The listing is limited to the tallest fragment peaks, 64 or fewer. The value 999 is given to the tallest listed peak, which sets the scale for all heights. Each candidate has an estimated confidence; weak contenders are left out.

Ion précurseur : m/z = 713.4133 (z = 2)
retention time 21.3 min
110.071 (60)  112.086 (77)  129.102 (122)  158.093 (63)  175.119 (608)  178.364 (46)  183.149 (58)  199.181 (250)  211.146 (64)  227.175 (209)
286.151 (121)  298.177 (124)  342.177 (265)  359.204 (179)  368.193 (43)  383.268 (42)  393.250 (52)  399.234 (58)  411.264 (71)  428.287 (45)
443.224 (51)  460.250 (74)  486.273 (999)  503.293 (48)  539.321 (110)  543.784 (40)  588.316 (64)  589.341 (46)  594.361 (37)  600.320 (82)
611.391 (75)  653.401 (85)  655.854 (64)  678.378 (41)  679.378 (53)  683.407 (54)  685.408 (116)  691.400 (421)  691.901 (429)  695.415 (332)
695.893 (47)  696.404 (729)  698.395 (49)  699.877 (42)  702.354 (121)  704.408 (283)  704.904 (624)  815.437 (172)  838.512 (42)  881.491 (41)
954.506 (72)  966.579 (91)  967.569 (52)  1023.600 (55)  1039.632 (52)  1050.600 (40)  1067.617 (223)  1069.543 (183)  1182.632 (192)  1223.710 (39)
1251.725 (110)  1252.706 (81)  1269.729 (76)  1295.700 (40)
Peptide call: LLIDRINQTPSR (near certain, 99%)
Mods: none
Elemental formula: C61H108N20O19
Theoretical neutral mass: 1424.8100 Da
Backbone bonds with an ion: 9 of 11
Residues whose order the peaks leave open: P10-S11
Marked peaks:
175.12 y1+
359.20 y3+
460.25 y4+
588.32 y5+
702.35 y6+
815.44 y7+
486.27 y8++
543.78 y9++
600.32 y10++
227.18 b2+
611.39 b5+
838.51 b7+
966.58 b8+
1067.62 b9+
1251.73 b11+
158.09 y1-NH3+
342.18 y3-NH3+
443.22 y4-NH3+
954.51 y8-NH3+
1069.54 y9-NH3+
1182.63 y10-NH3+
1295.70 y11-NH3+
594.36 b5-NH3+
1050.60 b9-NH3+
199.18 a2+
1039.63 a9+
1223.71 a11+
704.41 p-H2O++
704.90 p-NH3++
112.09 imm. R-NH3

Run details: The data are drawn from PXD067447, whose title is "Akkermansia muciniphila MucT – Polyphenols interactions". In terms of species, the sample is from Akkermansia muciniphila ATCC BAA-835. Sample conditions: strain: MucT (ATCC BAA-835); material: cells; medium: basal medium; treatment: vehicle control; time: 12 h. Digestion of the proteins employed trypsin. MS2 spectra: HCD, acquired on Orbitrap Exploris 480.